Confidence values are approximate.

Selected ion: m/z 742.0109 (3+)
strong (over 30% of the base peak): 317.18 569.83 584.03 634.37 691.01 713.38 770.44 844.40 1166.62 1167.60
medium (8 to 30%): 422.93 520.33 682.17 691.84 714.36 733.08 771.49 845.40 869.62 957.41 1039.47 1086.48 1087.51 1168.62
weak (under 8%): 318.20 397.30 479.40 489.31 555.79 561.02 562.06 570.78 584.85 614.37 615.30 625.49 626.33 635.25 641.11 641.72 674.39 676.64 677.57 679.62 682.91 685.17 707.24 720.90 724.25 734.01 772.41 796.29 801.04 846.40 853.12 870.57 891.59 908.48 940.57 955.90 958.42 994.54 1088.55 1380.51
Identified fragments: 844.40 (y7+), 422.93 (y7++), 479.40 (y8++), 1086.48 (y9+), 713.38 (y19+++), 569.83 (b11++), 1380.51 (b13+), 691.01 (b13++), 853.12 (b16++), 940.57 (y8-NH3+), 520.33 (y4+ or b10++), 634.37 (y5+ or b12++), 957.41 (y8+ or y17++), 1039.47 (b10+ or b19++), 845.40 (y7+ isotope), 1087.51 (y9+ isotope)
Potential peptides:
- SSHQANPGEMVEIPLNEDEK - high
Formula: C92H146N26O36S | Calculated monoisotopic mass: 2223.0114 Da | Error: -0.2 ppm | Order taken from the database: S2-V11, P14-N16, E17-K20

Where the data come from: The sample is from Magallana gigas. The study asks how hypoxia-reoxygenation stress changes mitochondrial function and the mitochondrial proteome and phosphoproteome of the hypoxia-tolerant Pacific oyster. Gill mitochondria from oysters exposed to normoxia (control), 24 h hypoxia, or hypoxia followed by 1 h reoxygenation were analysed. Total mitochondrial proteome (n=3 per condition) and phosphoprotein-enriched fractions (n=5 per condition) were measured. Sample conditions: material: gill mitochondria; extract: phosphoprotein-enriched mitochondrial proteins. The protein sample was treated with trypsin for digestion. Expect fragment mass errors of up to 0.5 m/z.